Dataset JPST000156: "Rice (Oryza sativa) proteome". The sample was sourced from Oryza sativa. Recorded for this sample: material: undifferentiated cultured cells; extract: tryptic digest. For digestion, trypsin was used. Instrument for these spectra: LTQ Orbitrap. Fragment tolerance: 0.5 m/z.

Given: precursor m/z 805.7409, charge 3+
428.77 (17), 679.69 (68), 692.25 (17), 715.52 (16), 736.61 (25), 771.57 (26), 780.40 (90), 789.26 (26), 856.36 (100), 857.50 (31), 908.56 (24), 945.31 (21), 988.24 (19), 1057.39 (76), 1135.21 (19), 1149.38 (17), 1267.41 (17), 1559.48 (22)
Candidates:
* IDAWNSEQLPIYEPGLDEVVK | 0.90
Molecular formula: C110H167N25O36; Backbone bonds with an ion: 7 of 20
What each peak is: y8(2+) at 428.77; y12(2+) at 679.69; b12(2+) at 715.52; y13(2+) at 736.61; b13-H2O(2+) at 771.57; b13(2+) at 780.40; y8 at 856.36; y16(2+) at 908.56; b9 at 1057.39; b20(2+) at 1135.21; b11 at 1267.41; b13 at 1559.48